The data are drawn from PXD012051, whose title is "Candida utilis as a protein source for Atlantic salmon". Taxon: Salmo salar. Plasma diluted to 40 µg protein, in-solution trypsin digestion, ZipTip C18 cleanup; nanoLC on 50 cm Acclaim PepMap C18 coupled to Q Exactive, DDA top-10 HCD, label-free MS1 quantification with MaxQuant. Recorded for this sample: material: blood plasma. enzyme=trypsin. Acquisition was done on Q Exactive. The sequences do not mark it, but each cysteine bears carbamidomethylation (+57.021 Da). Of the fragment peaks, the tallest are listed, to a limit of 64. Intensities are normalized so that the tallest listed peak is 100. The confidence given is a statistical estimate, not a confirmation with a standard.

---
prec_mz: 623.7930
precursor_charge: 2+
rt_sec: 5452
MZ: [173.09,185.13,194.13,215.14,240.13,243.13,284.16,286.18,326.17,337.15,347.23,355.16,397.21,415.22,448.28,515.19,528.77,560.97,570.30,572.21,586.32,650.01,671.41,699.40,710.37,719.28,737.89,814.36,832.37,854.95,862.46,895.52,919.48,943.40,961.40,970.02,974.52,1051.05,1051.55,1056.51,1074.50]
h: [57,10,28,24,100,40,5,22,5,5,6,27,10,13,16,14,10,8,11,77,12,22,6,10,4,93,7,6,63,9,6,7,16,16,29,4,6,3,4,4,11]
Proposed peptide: TALEGQEDIEAA (confidence 0.65)
Precursor neutral mass: 1245.571 Da
Annotation: b2 173.09; b3 286.18; b4-H2O 397.21; b4 415.22; y8-H2O 814.36; y8 832.37; y9-H2O 943.40; y9 961.40; y10 1074.50